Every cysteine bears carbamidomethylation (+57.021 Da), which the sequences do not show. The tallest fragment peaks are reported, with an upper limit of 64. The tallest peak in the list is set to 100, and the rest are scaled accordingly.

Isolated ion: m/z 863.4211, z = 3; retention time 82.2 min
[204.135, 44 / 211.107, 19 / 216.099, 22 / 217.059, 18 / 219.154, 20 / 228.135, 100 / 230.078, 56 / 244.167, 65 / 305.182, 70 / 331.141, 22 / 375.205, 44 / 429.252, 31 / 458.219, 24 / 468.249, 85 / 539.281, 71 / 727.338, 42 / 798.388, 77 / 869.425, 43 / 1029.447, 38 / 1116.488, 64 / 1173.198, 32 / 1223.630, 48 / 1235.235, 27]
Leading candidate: LNFVDVATGSLGQGLSCAAGMAYTGK
Assignment confidence: 90%
PTMs: only the fixed ones | Precursor mass error: +0.2 ppm | Bond coverage: 11 of 25 | Organism: Elysia crispata | Observed mass: 2587.241 Da
Fragment assignments: 204.135 (y(2)); 305.182 (y(3)); 468.249 (y(4)); 539.281 (y(5)); 727.338 (y(7)); 798.388 (y(8)); 869.425 (y(9)); 1029.447 (y(10)); 1116.488 (y(11)); 228.135 (b(2)); 375.205 (b(3)); 211.107 (b(2)-NH3)

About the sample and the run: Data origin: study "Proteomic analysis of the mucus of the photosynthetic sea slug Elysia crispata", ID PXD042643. The sample analysed here came from Elysia crispata. Conditions of this sample: material: mucus; time: adult. Protease used: trypsin. MS instrument: Q Exactive | fragmentation: HCD.